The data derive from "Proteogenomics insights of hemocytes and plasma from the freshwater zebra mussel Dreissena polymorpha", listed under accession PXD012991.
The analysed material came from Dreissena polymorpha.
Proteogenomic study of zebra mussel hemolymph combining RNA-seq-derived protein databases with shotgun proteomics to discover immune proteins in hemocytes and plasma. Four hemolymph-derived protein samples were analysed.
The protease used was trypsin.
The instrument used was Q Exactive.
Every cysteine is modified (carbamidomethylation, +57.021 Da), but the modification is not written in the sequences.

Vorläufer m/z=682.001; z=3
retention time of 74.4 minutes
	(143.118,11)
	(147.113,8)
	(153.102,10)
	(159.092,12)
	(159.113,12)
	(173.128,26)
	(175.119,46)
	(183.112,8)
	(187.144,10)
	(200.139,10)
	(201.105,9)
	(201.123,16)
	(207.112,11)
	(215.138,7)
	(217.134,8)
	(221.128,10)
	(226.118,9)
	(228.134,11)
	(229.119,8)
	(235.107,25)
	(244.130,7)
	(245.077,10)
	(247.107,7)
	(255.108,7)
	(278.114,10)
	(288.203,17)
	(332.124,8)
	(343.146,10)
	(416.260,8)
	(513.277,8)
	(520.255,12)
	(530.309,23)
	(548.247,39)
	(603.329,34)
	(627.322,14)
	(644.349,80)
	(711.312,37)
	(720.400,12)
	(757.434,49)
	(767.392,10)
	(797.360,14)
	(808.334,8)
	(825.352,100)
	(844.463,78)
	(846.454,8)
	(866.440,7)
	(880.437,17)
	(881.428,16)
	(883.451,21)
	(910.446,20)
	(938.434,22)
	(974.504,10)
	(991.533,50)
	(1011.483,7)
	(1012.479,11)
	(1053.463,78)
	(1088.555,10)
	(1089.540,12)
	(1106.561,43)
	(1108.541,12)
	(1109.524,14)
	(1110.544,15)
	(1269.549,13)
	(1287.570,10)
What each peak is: {"173.13": "int. SL-CO", "175.12": "y1", "183.11": "int. SL-H2O", "200.14": "int. NI-CO", "201.12": "int. SL", "207.11": "int. FS-CO", "228.13": "int. NI", "229.12": "int. ID", "235.11": "int. FS", "255.11": "b2-NH3", "278.11": "int. YN", "288.20": "y2", "416.26": "y3", "513.28": "y4-NH3", "520.26": "a4", "530.31": "y4", "548.25": "b4", "627.32": "y5-NH3", "644.35": "y5", "711.31": "b5", "757.43": "y6", "797.36": "a6", "808.33": "b6-NH3", "825.35": "b6", "844.46": "y7", "910.45": "a7", "938.43": "b7", "974.50": "y8-NH3", "991.53": "y8", "1053.46": "b8", "1088.56": "y9-H2O", "1089.54": "y9-NH3", "1106.56": "y9", "1269.55": "b10-H2O", "1287.57": "b10"}
Putative IDs: {"DREFYNIDFSLNNQLR": "99%"}
Mods: none | Formula: C90H134N26O29 | Monoisotopic mass: 2042.9810 Da | Intensity explained: 74% | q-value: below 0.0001